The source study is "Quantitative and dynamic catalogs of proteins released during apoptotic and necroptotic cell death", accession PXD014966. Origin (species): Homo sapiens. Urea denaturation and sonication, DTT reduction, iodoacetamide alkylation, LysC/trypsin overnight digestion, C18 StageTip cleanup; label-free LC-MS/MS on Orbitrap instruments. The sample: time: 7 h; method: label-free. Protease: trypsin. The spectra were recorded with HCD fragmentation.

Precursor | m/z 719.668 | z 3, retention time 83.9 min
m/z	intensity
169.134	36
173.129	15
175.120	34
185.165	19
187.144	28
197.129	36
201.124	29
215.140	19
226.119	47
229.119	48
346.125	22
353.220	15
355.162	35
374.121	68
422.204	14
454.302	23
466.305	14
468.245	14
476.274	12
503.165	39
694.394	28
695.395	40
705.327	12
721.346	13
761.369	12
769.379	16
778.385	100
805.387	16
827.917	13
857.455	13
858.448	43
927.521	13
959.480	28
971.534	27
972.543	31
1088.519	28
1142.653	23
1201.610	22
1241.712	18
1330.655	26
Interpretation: C[+39.9949]MVEVPQELETSTGHSLEK - 70%
Measured neutral mass: 2155.982 Da
What each peak is:
169.134	36	none
173.129	15	none
175.120	34	none
185.165	19	none
187.144	28	none
197.129	36	none
201.124	29	none
215.140	19	none
226.119	47	none
229.119	48	none
346.125	22	a3
353.220	15	none
355.162	35	PQE internal
374.121	68	b3
422.204	14	none
454.302	23	none
466.305	14	none
468.245	14	PQEL internal
476.274	12	y4
503.165	39	b4
694.394	28	none
695.395	40	none
705.327	12	none
721.346	13	y13-NH3++
761.369	12	none
769.379	16	y14-H2O++
778.385	100	y14++
805.387	16	none
827.917	13	y15++
857.455	13	none
858.448	43	none
927.521	13	none
959.480	28	y9
971.534	27	none
972.543	31	none
1088.519	28	y10
1142.653	23	none
1201.610	22	y11
1241.712	18	none
1330.655	26	y12